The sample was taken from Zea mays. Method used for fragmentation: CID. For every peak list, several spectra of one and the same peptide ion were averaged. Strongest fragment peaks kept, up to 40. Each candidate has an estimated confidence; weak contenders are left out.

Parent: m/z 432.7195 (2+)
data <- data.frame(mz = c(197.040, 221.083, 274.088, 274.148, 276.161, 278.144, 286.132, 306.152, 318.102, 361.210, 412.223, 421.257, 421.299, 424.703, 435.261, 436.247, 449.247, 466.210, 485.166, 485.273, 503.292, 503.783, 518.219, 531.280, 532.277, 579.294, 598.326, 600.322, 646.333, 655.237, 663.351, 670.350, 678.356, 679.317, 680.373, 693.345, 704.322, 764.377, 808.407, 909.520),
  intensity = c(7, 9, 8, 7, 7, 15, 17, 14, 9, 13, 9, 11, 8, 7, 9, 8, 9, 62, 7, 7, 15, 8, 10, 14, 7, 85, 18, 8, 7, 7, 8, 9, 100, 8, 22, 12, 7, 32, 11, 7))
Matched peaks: 278.14 (y(2) +MK); 466.21 (y(4) +GM); 579.29 (y(5) +L); 678.36 (y(6) +V); 286.13 (b(3) +GEV)
Likeliest peptide: GEVLGMMK (prob. 99%)
Elemental formula: C36H65N9O11S2